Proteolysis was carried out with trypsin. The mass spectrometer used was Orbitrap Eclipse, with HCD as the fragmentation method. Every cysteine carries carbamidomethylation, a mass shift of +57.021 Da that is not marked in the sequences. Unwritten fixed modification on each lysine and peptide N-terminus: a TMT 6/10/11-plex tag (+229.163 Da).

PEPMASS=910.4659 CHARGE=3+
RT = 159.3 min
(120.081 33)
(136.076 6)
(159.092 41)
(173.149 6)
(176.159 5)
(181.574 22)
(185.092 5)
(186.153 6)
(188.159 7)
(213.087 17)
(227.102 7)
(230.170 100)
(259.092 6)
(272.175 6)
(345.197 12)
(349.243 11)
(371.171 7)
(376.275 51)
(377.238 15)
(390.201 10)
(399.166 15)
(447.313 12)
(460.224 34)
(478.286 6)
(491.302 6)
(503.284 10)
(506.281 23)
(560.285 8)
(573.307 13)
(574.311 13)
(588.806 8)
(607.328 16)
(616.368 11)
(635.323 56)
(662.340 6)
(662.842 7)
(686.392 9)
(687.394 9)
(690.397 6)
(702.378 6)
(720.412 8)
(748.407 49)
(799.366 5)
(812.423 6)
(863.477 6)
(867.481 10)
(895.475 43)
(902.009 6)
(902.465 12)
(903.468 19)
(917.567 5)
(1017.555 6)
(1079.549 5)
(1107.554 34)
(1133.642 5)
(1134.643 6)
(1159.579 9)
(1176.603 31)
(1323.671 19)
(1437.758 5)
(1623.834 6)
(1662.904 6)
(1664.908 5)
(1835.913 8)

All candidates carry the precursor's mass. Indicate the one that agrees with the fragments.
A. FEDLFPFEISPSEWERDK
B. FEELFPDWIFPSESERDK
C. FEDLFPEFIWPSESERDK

(B)
Matched b and y ions per candidate: 4 for A, 14 for B and 9 for C.

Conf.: secure
Fragment ions: 230.170 tag ion; 635.323 b3; 376.275 y1; 748.407 b4; 895.475 b5; 159.092 W immonium; 1107.554 b7; 120.081 F immonium; 1176.603 y8; 506.281 b2; 1323.671 y9; 213.087 internal-PD; 607.328 a3; 377.238 b1; 399.166 internal-PDW; 349.243 a1; 390.201 internal-ELF; 867.481 a5; 1159.579 y8-NH3; 720.412 a4; 588.806 y8++; 662.842 y9++ M+1; 863.477 y5; 491.302 y2; 259.092 internal-EE; 478.286 a2; 662.340 y9++; 185.092 internal-PS; 1079.549 y7